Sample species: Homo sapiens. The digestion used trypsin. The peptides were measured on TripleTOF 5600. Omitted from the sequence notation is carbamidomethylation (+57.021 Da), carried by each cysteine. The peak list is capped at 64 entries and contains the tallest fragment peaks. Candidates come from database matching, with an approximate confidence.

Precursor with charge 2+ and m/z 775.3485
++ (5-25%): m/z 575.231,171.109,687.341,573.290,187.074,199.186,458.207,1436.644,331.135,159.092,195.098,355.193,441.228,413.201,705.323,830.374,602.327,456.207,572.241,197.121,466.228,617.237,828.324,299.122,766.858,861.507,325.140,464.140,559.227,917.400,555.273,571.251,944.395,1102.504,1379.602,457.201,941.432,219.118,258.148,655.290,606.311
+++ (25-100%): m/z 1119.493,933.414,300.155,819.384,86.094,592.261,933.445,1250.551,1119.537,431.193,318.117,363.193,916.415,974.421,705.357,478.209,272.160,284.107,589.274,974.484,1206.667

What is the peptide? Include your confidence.
LGEMWNNLNDSEK
Certainty: confident

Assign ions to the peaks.
- imm L/I, 86.09
- imm W, 159.09
- y2-H2O, 258.15
- a3, 272.16
- b3, 300.16
- y3, 363.19
- b4, 431.19
- internal NLND, 457.20
- y8-H2O^2, 458.21
- y4, 478.21
- y5-NH3, 575.23
- y5, 592.26
- y6-H2O, 687.34
- y7, 819.38
- b7-NH3, 828.32
- y8-NH3, 916.42
- y8, 933.41
- b8-NH3, 941.43
- y9, 1119.49
- y10, 1250.55
- y11, 1379.60